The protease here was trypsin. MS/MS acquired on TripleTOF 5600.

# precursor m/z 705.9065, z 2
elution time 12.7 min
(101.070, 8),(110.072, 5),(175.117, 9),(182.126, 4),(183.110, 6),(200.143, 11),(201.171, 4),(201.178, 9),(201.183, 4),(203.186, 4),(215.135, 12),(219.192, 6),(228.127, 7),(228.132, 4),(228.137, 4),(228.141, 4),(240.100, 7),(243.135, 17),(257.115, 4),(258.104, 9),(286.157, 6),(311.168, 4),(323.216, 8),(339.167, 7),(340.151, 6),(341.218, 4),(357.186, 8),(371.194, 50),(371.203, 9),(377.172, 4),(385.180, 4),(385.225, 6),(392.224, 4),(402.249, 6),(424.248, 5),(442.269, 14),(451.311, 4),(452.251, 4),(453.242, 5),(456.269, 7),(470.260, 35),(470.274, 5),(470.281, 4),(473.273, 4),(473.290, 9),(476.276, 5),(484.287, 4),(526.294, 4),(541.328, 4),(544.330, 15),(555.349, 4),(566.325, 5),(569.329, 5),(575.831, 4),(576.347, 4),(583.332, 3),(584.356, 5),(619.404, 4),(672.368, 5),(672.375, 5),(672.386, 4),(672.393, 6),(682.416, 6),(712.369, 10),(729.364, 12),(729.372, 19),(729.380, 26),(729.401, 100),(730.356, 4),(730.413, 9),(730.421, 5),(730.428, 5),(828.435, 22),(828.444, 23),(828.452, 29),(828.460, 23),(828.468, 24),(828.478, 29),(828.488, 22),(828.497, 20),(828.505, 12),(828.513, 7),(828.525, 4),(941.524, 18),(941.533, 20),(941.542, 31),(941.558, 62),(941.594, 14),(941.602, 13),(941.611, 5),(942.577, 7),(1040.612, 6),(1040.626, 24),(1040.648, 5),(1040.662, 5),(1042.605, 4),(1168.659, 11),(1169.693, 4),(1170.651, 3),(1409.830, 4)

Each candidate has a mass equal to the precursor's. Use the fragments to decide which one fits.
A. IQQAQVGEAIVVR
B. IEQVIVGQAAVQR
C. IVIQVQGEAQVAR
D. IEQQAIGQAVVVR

B fits best. The counts of b and y ions that match are 1 for A, 14 for B, 3 for C and 5 for D.

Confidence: 0.99
Peak labels:
175.117 → y1
402.249 → y3
473.290 → y4
544.330 → y5
672.375 → y6
729.401 → y7
828.468 → y8
941.558 → y9
1040.626 → y10
1168.659 → y11
243.135 → b2
371.194 → b3
470.260 → b4
682.416 → b6
286.157 → y2-NH3
385.225 → y3-NH3
712.369 → y7-NH3
452.251 → b4-H2O
453.242 → b4-NH3
566.325 → b5-NH3
442.269 → a4
341.218 → int QVI
101.070 → imm Q